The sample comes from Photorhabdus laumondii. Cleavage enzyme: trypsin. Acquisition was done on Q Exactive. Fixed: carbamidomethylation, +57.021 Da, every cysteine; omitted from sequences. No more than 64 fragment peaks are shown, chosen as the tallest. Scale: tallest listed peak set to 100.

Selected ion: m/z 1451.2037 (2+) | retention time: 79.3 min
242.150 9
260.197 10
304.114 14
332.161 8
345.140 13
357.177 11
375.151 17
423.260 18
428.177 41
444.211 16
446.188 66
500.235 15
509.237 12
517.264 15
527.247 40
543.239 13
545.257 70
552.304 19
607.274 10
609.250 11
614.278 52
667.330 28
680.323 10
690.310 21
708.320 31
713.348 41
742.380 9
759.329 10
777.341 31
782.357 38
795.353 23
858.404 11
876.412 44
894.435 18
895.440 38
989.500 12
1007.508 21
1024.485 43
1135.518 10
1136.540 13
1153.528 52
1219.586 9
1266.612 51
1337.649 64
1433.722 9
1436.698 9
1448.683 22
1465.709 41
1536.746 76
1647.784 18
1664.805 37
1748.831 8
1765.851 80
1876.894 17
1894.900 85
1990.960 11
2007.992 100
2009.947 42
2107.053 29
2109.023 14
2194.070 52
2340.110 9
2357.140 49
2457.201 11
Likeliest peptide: TSDAAVYSVIETQAQALEELDDEYLK (0.99)
Mass error: +3.9 ppm
Bonds covered: 22 of 25
Measured neutral mass: 2900.393 Da
Interpreted peaks: 260.197 is y_2, 423.260 is y_3, 552.304 is y_4, 667.330 is y_5, 782.357 is y_6, 895.440 is y_7, 1024.485 is y_8, 1153.528 is y_9, 1266.612 is y_10, 1337.649 is y_11, 1465.709 is y_12, 1536.746 is y_13, 1664.805 is y_14, 1765.851 is y_15, 1894.900 is y_16, 2007.992 is y_17, 2107.053 is y_18, 2194.070 is y_19, 2357.140 is y_20, 304.114 is b_3, 375.151 is b_4, 446.188 is b_5, 545.257 is b_6, 708.320 is b_7, 795.353 is b_8, 1007.508 is b_10, 1136.540 is b_11, 1436.698 is b_14, 1135.518 is y_9-H2O, 1448.683 is y_12-NH3, 1647.784 is y_14-NH3, 1876.894 is y_16-H2O, 1990.960 is y_17-NH3, 2340.110 is y_20-NH3, 428.177 is b_5-H2O, 527.247 is b_6-H2O, 690.310 is b_7-H2O, 777.341 is b_8-H2O, 876.412 is b_9-H2O, 989.500 is b_10-H2O, 1219.586 is b_12-H2O, 517.264 is a_6, 680.323 is a_7, 242.150 is AAV internal, 345.140 is SDAA internal, 357.177 is DAAV internal